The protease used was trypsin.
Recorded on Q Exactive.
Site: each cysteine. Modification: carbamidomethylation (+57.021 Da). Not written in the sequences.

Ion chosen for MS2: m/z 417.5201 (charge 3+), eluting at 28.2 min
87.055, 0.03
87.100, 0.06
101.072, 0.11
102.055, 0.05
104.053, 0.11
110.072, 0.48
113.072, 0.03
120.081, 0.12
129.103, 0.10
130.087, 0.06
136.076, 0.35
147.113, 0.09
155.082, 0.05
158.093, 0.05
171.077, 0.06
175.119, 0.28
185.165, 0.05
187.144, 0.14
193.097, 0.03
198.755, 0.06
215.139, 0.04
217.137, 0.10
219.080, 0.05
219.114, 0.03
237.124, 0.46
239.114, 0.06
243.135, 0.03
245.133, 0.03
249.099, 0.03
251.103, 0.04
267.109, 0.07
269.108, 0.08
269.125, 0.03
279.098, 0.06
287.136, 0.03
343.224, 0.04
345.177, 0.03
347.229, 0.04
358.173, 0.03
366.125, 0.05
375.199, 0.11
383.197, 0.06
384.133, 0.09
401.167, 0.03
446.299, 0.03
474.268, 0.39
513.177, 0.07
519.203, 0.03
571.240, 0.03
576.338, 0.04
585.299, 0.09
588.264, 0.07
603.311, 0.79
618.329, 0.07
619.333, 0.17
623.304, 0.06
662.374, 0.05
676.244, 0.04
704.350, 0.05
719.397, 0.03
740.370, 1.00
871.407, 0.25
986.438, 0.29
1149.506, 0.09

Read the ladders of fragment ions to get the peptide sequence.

Precursor record: m/z 417.5201 | charge 3+ | neutral mass 1249.538 Da.

y series (read from the C-terminus; start 19.018, water plus a proton):
y1 175.119: +156.101 = R
y3 375.199: +200.080 = perhaps A + E (order unknown)
y4 474.268: +99.069 = V
y5 603.311: +129.043 = E
y6 740.370: +137.059 = H
y7 871.407: +131.037 = M
y8 986.438: +115.031 = D
y9 1149.506: +163.068 = Y
From the last y ion to the whole peptide (MH+): 101.04 = T

These steps get as far as TYDMHEV<200.080>R, leaving the gaps open.

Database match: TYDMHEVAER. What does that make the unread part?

200.080 Da is AE, whose residues add up to 200.080.
Calculated mass 1249.540 Da; observed 1249.538 Da.

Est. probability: 99%
Assigned peaks:
740.370,y6
603.311,y5
110.072,imm H
237.124,a2
474.268,y4
136.076,imm Y
986.438,y8
175.119,y1
871.407,y7
375.199,y3
104.053,imm M
585.299,y5-H2O
384.133,int DMH
1149.506,y9
269.108,int MH
267.109,int HE
513.177,int DMHE
279.098,int YD
239.114,int HE-CO
102.055,imm E
158.093,y1-NH3
251.103,int YD-CO
358.173,y3-NH3
249.099,int HE-H2O
287.136,y2-NH3